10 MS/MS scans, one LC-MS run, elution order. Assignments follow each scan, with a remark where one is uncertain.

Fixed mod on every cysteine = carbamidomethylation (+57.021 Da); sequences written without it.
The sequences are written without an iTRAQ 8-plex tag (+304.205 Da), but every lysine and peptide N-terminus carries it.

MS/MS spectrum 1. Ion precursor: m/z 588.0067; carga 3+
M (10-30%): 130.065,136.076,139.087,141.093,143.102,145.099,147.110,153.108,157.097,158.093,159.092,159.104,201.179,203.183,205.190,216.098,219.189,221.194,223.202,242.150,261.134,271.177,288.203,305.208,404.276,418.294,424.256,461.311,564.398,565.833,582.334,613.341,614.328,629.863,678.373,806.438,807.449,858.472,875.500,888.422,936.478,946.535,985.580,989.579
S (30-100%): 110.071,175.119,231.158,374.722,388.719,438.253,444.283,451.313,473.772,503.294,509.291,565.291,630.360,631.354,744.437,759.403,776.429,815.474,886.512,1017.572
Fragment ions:
| m/z | ion |
|---|---|
| 175.12 | y1 |
| 288.20 | y2 |
| 503.29 | y4 |
| 631.35 | y5 |
| 744.44 | y6 |
| 815.47 | y7 |
| 886.51 | y8 |
| 985.58 | y9 |
| 461.31 | b1 |
| 231.16 | b1 2+ |
| 776.43 | b3 |
| 388.72 | b3 2+ |
| 875.50 | b4 |
| 438.25 | b4 2+ |
| 946.54 | b5 |
| 473.77 | b5 2+ |
| 1017.57 | b6 |
| 509.29 | b6 2+ |
| 565.83 | b7 2+ |
| 629.86 | b8 2+ |
| 158.09 | y1-NH3 |
| 271.18 | y2-NH3 |
| 613.34 | y5-H2O |
| 614.33 | y5-NH3 |
| 630.36 | b2-NH3 |
| 759.40 | b3-NH3 |
| 858.47 | b4-NH3 |
| 989.58 | a6 |
| 216.10 | internal QS |
| 242.15 | internal LQ |
| 159.09 | imm W |
Putative peptide: RWEVAALQSQLR picked at isotope +1
How sure: 99%
Also possible: none close
Stretches of unproven order: W2-E3, S9-Q10

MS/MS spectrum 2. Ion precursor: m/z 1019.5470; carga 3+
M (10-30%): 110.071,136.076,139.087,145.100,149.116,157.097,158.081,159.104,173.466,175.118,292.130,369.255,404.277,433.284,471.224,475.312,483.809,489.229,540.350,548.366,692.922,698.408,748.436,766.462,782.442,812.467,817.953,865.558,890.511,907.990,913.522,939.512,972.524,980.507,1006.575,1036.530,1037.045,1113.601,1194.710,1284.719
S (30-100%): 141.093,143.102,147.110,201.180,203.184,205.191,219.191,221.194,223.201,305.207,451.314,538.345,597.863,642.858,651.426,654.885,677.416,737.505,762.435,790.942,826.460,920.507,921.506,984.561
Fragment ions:
| m/z | ion |
|---|---|
| 451.31 | y1 |
| 538.35 | y2 |
| 651.43 | y3 |
| 766.46 | y4 |
| 913.52 | y5 |
| 984.56 | y6 |
| 1113.60 | y7 |
| 737.51 | b1 |
| 369.26 | b1 2+ |
| 865.56 | b2 |
| 433.28 | b2 2+ |
| 483.81 | b3 2+ |
| 540.35 | b4 2+ |
| 1194.71 | b5 |
| 597.86 | b5 2+ |
| 654.89 | b6 2+ |
| 698.41 | b7 2+ |
| 762.44 | b8 2+ |
| 790.94 | b9 2+ |
| 826.46 | b10 2+ |
| 907.99 | b11 2+ |
| 1036.53 | b13 2+ |
| 748.44 | y4-H2O |
| 817.95 | b10-NH3 2+ |
| 136.08 | imm Y |
| 305.21 | tag ion |
Putative peptide: KQTIDNSQGAYQEAFDISK picked at isotope +1
How sure: 80%
Also possible: KQTIDNSQGAYQ[Deamidated]EAFDISK (confidence 15%)

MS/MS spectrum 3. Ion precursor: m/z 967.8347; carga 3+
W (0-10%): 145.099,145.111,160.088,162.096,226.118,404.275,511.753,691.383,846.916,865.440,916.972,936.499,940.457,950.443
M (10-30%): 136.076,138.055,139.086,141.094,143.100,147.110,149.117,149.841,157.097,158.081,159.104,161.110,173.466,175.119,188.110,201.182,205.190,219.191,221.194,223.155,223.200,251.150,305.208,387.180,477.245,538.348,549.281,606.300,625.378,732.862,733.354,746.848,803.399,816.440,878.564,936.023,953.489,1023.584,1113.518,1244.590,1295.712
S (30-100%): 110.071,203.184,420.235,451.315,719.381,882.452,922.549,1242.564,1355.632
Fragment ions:
| m/z | ion |
|---|---|
| 451.32 | y1 |
| 538.35 | y2 |
| 625.38 | y3 |
| 922.55 | y6 |
| 1023.58 | y7 |
| 1295.71 | y10 |
| 420.24 | b1 |
| 549.28 | b2 |
| 606.30 | b3 |
| 719.38 | b4 |
| 882.45 | b5 |
| 953.49 | b6 |
| 1113.52 | b7 |
| 1242.56 | b8 |
| 1355.63 | b9 |
| 746.85 | b10 2+ |
| 803.40 | b11 2+ |
| 846.92 | b12 2+ |
| 223.16 | internal LH-CO |
| 251.15 | internal LH |
| 110.07 | imm H |
| 136.08 | imm Y |
Putative peptide: DEGIYACELHLSGQTPSISSK picked at isotope +1
How sure: 99%
Also possible: none close
Stretches of unproven order: G13-Q14, P16-I18

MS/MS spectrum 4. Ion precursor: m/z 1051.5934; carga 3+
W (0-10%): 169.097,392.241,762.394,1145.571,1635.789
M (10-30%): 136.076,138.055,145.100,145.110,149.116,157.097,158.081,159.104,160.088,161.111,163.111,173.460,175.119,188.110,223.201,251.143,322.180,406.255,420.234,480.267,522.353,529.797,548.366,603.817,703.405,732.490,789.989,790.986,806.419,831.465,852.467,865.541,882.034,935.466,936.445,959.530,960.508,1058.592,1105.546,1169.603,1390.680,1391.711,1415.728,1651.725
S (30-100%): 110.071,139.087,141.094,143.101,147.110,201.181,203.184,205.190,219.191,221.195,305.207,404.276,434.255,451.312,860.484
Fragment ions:
| m/z | ion |
|---|---|
| 451.31 | y1 |
| 522.35 | y2 |
| 865.54 | y5 |
| 789.99 | y9 2+ |
| 882.03 | y11 2+ |
| 404.28 | b1 |
| 806.42 | b5 |
| 935.47 | b6 |
| 1105.55 | b8 |
| 1390.68 | b11 |
| 959.53 | y13-NH3 2+ |
Putative peptide: VSAEN[Deamidated]EIGIGDPSPPSKPVFAK
How sure: 85%
Also possible: none close
Stretches of unproven order: S2-N5, I7-G8, I9-D11, P12-S13, P14-K17, P18-F20

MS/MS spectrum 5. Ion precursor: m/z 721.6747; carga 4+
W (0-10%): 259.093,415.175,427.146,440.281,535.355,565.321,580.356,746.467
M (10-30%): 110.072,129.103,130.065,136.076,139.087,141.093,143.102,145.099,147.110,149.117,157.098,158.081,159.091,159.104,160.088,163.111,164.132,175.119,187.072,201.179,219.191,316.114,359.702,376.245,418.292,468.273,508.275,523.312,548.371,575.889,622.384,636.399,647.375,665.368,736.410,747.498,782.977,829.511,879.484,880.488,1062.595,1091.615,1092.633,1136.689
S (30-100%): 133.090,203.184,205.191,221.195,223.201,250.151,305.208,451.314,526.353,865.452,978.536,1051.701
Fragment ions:
| m/z | ion |
|---|---|
| 451.31 | y1 |
| 1051.70 | y4 |
| 526.35 | y4 2+ |
| 575.89 | y5 2+ |
| 782.98 | y9 2+ |
| 376.25 | b1 |
| 665.37 | b4 |
| 736.41 | b5 |
| 865.45 | b6 |
| 978.54 | b7 |
| 1091.62 | b8 |
| 316.11 | internal GEE |
Putative peptide: ATSTAELLVQGEEVVPAKK picked at isotope +1
How sure: 85%
Also possible: ATSTAELLVQ[Deamidated]GEEVVPAKK (confidence 15%)
Stretches of unproven order: T2-T4, V9-Q10, G11-V14, P16-K18

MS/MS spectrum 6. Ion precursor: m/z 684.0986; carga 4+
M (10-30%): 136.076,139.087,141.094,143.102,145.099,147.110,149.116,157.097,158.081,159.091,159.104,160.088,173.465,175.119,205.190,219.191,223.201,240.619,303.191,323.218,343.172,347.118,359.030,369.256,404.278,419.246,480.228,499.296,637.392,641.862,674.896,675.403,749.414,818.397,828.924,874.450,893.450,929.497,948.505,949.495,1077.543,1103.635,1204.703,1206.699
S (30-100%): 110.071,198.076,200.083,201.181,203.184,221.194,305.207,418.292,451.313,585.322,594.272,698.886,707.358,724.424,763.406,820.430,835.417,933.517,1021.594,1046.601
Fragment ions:
| m/z | ion |
|---|---|
| 175.12 | y1 |
| 343.17 | y3 |
| 480.23 | y4 |
| 240.62 | y4 2+ |
| 594.27 | y5 |
| 707.36 | y6 |
| 835.42 | y7 |
| 948.51 | y8 |
| 1077.54 | y9 |
| 369.26 | b1 2+ |
| 499.30 | b3 2+ |
| 585.32 | b5 2+ |
| 641.86 | b6 2+ |
| 698.89 | b7 2+ |
| 763.41 | b8 2+ |
| 828.92 | b9 2+ |
| 893.45 | b10 2+ |
| 818.40 | y7-NH3 |
| 820.43 | b9-NH3 2+ |
| 110.07 | imm H |
Putative peptide: KMEGDLNEMEIQLNHAN[Ammonia-loss]R
How sure: 70%
Also possible: none close

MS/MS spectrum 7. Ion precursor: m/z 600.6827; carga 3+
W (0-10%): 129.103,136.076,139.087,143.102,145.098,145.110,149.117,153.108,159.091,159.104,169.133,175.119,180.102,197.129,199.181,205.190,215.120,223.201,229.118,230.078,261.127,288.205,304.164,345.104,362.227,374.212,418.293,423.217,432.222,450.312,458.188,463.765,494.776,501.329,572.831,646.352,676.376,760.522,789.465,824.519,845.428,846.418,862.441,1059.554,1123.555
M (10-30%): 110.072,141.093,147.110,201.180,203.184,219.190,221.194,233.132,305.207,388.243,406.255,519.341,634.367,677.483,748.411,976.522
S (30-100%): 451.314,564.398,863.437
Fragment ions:
| m/z | ion |
|---|---|
| 451.31 | y1 |
| 564.40 | y2 |
| 677.48 | y3 |
| 824.52 | y4 |
| 406.26 | b1 |
| 519.34 | b2 |
| 634.37 | b3 |
| 748.41 | b4 |
| 863.44 | b5 |
| 976.52 | b6 |
| 1123.56 | b7 |
| 760.52 | y4-CH4SO |
| 501.33 | b2-H2O |
| 845.43 | b5-H2O |
| 846.42 | b5-NH3 |
| 1059.55 | b7-CH4SO |
| 229.12 | internal LD |
| 230.08 | internal DN |
| 233.13 | internal IM[Oxidation]-CO |
| 261.13 | internal IM[Oxidation] |
| 345.10 | internal DND |
| 458.19 | internal LDND |
Putative peptide: TLDNDIM[Oxidation]LIK
How sure: 99%
Also possible: none close
Stretches of unproven order: none

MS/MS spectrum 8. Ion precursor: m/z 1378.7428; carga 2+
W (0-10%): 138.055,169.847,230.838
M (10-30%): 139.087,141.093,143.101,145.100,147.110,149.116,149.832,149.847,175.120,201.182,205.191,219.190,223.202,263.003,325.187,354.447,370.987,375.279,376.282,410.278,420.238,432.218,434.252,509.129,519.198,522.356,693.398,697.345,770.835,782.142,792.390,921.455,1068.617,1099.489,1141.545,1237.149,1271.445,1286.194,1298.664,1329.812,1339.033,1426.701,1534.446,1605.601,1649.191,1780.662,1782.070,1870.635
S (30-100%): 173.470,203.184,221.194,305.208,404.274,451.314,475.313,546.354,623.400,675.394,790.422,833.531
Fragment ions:
| m/z | ion |
|---|---|
| 451.31 | y1 |
| 522.36 | y2 |
| 623.40 | y3 |
| 833.53 | y5 |
| 1329.81 | y10 |
| 404.27 | b1 |
| 475.31 | b2 |
| 546.35 | b3 |
| 675.39 | b4 |
| 790.42 | b5 |
| 921.46 | b6 |
| 1141.55 | b8 |
| 1426.70 | b11 |
| 376.28 | a1 |
| 325.19 | internal PVQ |
| 305.21 | tag ion |
Putative peptide: VAAEN[Deamidated]MYGVGEPVQATPITAK picked at isotope +1
How sure: 90%
Also possible: none close
Stretches of unproven order: Y7-G8, V9-E11, P12-T16, P17-I18

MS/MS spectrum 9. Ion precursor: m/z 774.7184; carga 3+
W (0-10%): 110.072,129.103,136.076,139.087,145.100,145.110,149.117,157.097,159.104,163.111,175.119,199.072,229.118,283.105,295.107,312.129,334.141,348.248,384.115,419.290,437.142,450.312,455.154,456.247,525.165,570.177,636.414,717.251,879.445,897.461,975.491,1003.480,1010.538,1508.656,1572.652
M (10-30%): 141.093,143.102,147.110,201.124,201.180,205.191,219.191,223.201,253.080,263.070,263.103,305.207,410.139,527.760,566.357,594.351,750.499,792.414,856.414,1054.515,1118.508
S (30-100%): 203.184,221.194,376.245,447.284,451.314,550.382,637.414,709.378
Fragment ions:
| m/z | ion |
|---|---|
| 451.31 | y1 |
| 550.38 | y2 |
| 637.41 | y3 |
| 750.50 | y4 |
| 376.25 | b1 |
| 447.28 | b2 |
| 594.35 | b3 |
| 709.38 | b4 |
| 856.41 | b5 |
| 1003.48 | b6 |
| 1118.51 | b7 |
| 1572.65 | b13 |
| 792.41 | b5-CH4SO |
| 1054.52 | b7-CH4SO |
| 1508.66 | b13-CH4SO |
| 419.29 | a2 |
| 566.36 | a3 |
| 975.49 | a6 |
| 201.12 | internal IS |
| 229.12 | internal DI |
| 263.07 | internal DM[Oxidation] |
| 263.10 | internal FD |
| 283.11 | internal AD[Dehydrated]GG |
| 295.11 | internal M[Oxidation]F |
| 334.14 | internal AFD |
| 410.14 | internal FDM[Oxidation] |
| 525.17 | internal DM[Oxidation]FD |
Putative peptide: AAFDM[Oxidation]FDAD[Dehydrated]GGGDISVK
How sure: 45%
Also possible: AAFDM[Oxidation]FDADGGGD[Dehydrated]ISVK (confidence 40%)

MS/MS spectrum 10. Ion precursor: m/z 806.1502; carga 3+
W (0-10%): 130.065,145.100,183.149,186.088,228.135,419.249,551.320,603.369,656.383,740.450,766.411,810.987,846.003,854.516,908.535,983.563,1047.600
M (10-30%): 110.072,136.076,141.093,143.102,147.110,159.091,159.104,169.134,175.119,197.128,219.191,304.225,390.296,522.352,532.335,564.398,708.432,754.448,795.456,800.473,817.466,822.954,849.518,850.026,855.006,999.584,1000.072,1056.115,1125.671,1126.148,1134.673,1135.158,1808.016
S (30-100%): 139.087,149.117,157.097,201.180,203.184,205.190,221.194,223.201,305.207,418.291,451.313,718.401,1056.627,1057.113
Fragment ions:
| m/z | ion |
|---|---|
| 451.31 | y1 |
| 522.35 | y2 |
| 708.43 | y3 |
| 795.46 | y4 |
| 908.54 | y5 |
| 849.52 | y13 2+ |
| 999.58 | y16 2+ |
| 418.29 | b1 |
| 532.34 | b2 |
| 603.37 | b3 |
| 718.40 | b4 |
| 817.47 | b5 |
| 551.32 | b8 2+ |
| 656.38 | b10 2+ |
| 754.45 | b12 2+ |
| 810.99 | b13 2+ |
| 854.52 | b14 2+ |
| 846.00 | b14-NH3 2+ |
| 390.30 | a1 |
| 228.14 | internal VAG |
| 159.09 | imm W |
| 850.03 | y13 2+ iso1 |
Putative peptide: INADVAGRPLPVISWAK picked at isotope +1
How sure: 99%
Also possible: none close
Stretches of unproven order: A6-R8, P9-L10, P11-V12

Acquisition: Sample: Sus scrofa domesticus. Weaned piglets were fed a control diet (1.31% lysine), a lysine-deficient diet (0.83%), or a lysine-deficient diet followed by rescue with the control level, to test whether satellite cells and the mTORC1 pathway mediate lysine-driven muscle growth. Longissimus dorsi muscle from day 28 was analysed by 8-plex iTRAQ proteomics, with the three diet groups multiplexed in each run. Sample details: run type: fraction series; strain: Duroc x Landrace x Large White crossbred; material: longissimus dorsi skeletal muscle; multiplexed diets: control (1.31% lysine), lysine deficiency (0.83% lysine), lysine rescue, pooled reference; fraction: 12. For digestion, trypsin was used. Note that the data were acquired on Orbitrap Fusion with HCD fragmentation.